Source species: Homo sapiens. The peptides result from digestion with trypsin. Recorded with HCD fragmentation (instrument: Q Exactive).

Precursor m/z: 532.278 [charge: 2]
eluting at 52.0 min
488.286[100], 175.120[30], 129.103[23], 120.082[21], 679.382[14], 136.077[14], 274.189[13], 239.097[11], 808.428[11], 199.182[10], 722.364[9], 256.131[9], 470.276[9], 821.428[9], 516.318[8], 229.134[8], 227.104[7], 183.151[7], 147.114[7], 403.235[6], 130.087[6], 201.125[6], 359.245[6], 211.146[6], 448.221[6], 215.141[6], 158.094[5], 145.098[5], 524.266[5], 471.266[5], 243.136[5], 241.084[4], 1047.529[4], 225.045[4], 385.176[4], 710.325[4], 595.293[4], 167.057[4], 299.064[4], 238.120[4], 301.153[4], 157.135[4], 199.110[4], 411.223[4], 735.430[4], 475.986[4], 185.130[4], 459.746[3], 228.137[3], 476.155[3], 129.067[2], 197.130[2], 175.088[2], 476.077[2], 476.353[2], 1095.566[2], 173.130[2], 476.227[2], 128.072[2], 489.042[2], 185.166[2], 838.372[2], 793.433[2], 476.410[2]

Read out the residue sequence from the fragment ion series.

Precursor (2+) at m/z 532.278: neutral mass 1062.541 Da.

From a start of water plus a proton (19.018), the y ions read from the C-terminal end:
y1 175.120: +156.102 = R
y2 274.189: +99.069 = V
y3 403.235: +129.046 = E
y4 516.318: +113.083 = L/I
y5 679.382: +163.064 = Y
y6 808.428: +129.046 = E
Whole peptide (MH+) minus the last y ion: 255.12 = an unassigned stretch

With a proton (1.007) as the starting point, the b ladder from the N-terminus reads:
b1 128.072: +127.065 = V with the terminal +27.99
b2 256.131: +128.059 = Q
b3 385.176: +129.045 = E

Sequence matched: (+27.99)-VQEYLEVR (theoretical mass 1062.535 Da). The steps do not tell L from I, so the letters chosen there are not shown by the ladders.

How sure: 90%
Peak labels: {"b1": 128.072, "Imm-Y": 136.077, "y1-NH3": 158.094, "y1": 175.120, "a2": 228.137, "b2-H2O": 238.120, "b2": 256.131, "y2": 274.189, "b3": 385.176, "y3": 403.235, "y7-H2O^2": 459.746, "y4": 516.318, "y5": 679.382, "y6": 808.428}